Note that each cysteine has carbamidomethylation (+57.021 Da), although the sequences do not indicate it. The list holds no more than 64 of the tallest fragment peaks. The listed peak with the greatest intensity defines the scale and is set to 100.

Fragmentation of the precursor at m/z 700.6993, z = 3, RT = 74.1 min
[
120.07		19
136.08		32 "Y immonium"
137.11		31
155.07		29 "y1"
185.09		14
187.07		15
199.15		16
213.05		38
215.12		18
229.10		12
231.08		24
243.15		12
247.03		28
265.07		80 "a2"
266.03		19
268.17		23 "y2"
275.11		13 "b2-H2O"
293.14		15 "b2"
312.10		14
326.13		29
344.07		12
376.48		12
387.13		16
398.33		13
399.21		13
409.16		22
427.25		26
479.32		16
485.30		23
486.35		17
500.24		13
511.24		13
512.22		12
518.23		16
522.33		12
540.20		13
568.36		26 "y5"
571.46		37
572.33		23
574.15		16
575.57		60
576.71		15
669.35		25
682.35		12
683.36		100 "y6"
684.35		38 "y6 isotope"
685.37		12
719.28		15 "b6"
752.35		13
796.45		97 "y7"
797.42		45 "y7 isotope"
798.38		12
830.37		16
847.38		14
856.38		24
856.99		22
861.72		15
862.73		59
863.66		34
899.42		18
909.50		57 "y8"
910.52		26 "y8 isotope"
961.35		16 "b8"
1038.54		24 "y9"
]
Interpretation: EYPDLTLETELIDNSVLK[Label:13C(6)15N(2)] 0.99
Molecular formula: C87[13C]6H150N18[15N]2O34; Backbone bonds with an ion: 10 of 17; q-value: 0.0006; Protein match: Isocitrate dehydrogenase [NAD] subunit 2, mitochondrial (IDH2, P28241); Organism: Saccharomyces cerevisiae

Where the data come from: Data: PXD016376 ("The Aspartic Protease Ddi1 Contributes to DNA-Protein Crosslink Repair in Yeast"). Sampled organism(s): Saccharomyces cerevisiae. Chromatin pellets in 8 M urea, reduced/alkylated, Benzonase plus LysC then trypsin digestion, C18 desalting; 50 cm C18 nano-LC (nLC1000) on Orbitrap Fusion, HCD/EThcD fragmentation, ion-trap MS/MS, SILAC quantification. Sample conditions: material: chromatin fraction. Proteolysis was carried out with trypsin. Instrument = Orbitrap Fusion; fragmentation = HCD. The fragment scans are low resolution (about ±0.5 m/z).